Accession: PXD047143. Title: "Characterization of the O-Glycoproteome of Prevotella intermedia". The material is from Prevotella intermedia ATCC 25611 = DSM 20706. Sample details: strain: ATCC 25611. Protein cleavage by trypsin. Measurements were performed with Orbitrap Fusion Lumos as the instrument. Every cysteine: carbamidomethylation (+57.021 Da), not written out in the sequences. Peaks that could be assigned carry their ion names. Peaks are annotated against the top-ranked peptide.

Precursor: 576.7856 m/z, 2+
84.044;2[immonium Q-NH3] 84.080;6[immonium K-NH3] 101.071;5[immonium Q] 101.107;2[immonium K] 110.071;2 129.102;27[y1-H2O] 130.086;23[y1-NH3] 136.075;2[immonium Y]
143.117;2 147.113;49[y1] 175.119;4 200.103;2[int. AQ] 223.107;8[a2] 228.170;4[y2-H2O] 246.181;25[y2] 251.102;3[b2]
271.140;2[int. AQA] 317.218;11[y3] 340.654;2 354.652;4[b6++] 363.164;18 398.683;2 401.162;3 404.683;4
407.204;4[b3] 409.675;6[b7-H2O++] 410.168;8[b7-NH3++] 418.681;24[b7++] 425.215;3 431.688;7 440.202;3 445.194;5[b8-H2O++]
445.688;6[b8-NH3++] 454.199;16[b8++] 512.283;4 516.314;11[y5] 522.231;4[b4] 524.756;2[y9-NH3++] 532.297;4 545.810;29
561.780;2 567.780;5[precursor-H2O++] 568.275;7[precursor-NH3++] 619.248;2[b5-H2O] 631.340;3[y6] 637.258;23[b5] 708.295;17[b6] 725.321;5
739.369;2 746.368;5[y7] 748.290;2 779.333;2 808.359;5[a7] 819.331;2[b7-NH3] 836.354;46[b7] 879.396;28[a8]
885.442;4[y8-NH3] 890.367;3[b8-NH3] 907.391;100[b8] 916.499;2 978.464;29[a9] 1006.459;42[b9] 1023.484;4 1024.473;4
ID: SYRDDAQAVK
Estimated confidence: 0.99
Precursor error: -0.4 ppm
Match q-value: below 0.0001
Neutral mass: 1151.557 Da